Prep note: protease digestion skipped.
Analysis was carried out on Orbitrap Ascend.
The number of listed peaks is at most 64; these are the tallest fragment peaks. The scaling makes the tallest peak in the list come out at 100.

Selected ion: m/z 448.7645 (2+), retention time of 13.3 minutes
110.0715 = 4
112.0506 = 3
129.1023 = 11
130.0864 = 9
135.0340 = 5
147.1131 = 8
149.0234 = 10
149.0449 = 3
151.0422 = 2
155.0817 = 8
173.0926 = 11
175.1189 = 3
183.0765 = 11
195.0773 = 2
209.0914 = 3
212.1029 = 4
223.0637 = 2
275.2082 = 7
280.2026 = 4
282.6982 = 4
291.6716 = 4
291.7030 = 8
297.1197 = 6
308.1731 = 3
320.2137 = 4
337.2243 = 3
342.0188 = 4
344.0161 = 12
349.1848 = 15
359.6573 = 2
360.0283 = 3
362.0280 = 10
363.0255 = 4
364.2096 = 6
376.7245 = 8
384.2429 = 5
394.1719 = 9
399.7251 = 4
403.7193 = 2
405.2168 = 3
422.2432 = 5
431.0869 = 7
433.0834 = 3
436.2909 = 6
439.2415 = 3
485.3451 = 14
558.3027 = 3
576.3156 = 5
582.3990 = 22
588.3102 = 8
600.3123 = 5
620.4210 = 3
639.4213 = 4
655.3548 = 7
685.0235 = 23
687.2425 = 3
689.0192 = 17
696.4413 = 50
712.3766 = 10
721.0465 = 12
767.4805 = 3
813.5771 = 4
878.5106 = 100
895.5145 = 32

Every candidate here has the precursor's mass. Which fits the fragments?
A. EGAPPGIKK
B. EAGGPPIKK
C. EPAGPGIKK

Option: B; peptide: EAGGPPIKK.

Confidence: firm, 99%
Matched peaks:
y1	147.1131
y2	275.2082
y4	485.3451
y5	582.3990
y5++	291.7030
y6	639.4213
y6++	320.2137
y7	696.4413
y8	767.4805
y8++	384.2429
y1-H2O	129.1023
y1-NH3	130.0864
b2-H2O	183.0765
b4-H2O	297.1197
b5-H2O	394.1719
a2	173.0926
internal GGP	212.1029
internal PPIK	436.2909